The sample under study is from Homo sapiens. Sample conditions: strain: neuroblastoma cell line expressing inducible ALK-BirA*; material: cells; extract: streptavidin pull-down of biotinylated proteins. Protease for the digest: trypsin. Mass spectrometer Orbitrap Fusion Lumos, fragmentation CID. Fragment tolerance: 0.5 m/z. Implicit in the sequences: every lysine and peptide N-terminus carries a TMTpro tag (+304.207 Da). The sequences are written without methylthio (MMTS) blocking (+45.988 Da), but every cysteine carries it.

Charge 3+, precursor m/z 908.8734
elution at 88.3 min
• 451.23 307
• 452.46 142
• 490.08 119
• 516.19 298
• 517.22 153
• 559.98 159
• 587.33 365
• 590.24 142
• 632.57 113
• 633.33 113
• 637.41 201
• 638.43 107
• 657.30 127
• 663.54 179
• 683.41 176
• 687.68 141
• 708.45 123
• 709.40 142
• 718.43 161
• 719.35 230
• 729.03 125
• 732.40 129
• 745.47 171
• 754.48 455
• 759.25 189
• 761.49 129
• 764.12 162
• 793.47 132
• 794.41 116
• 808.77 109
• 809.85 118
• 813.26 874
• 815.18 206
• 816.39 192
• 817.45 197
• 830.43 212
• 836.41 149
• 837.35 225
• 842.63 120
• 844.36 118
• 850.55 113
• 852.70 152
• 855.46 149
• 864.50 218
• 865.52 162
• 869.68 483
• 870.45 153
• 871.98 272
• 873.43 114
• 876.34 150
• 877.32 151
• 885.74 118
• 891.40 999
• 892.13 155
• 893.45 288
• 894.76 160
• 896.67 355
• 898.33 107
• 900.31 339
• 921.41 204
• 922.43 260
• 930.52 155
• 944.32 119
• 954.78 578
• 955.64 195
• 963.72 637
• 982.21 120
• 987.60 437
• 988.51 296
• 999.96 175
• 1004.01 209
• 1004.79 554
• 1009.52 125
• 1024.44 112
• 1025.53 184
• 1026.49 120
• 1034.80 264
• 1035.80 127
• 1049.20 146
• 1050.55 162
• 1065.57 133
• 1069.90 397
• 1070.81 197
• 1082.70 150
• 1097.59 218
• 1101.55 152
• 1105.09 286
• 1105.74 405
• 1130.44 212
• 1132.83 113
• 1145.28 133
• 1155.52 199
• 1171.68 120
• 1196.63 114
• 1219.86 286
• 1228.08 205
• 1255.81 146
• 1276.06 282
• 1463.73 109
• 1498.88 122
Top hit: LEQGPAAAIGLSLVIGIVMAEVLR (confidence 90%)
Error: +1.5 ppm; Share of listed intensity explained: 29%; Bond coverage: 10 of 23; Protein's organism: Escherichia coli
Ion assignments: 516.19 is y4 | 587.33 is y5 | 718.43 is y6 | 817.45 is y7 | 930.52 is y8 | 987.60 is y9 | 732.40 is b4 | 900.31 is b6 | 1155.52 is b9 | 813.26 is b14++ | 869.68 is b15++ | 898.33 is b16++ | 954.78 is b17++ | 1004.01 is b18++ | 1069.90 is b19++ | 1105.09 is b20++ | 754.48 is b13-H2O++ | 657.30 is b3-H2O or y12++ | 1025.53 is y21++ or b8-NH3 | 988.51 is y9 M+1